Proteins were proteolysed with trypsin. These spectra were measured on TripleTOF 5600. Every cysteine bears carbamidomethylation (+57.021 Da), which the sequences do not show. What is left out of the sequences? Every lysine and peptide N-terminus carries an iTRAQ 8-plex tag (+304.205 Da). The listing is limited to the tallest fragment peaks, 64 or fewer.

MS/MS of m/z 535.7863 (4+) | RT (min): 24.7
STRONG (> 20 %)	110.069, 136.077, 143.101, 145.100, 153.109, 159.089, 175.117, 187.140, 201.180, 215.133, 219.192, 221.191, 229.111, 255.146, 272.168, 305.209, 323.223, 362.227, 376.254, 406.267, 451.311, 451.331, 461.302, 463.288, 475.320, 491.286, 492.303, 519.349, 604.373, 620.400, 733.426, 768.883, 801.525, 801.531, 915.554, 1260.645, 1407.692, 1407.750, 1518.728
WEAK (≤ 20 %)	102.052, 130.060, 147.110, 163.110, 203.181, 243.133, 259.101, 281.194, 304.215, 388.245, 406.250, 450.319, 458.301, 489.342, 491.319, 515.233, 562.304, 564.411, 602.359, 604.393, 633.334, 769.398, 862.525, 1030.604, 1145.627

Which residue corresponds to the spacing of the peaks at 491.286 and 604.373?
For a gap of 113.087, the match is leucine or isoleucine (L/I), with residue mass 113.084.

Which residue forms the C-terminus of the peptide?
R, arginine.

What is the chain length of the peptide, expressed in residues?
It has 12 residues.

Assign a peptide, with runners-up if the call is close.
WIEFDDDNPKPR
Probability correct: 99%

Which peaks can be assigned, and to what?
mz,ion
175.117,y1
255.146,y2-NH3
272.168,y2
305.209,whole tag
491.286,b1
604.373,b2
733.426,b3
768.883,y10 2+
801.525,y4
915.554,y5
1030.604,y6
1145.627,y7
1260.645,y8
1407.692,y9
1518.728,y10-H2O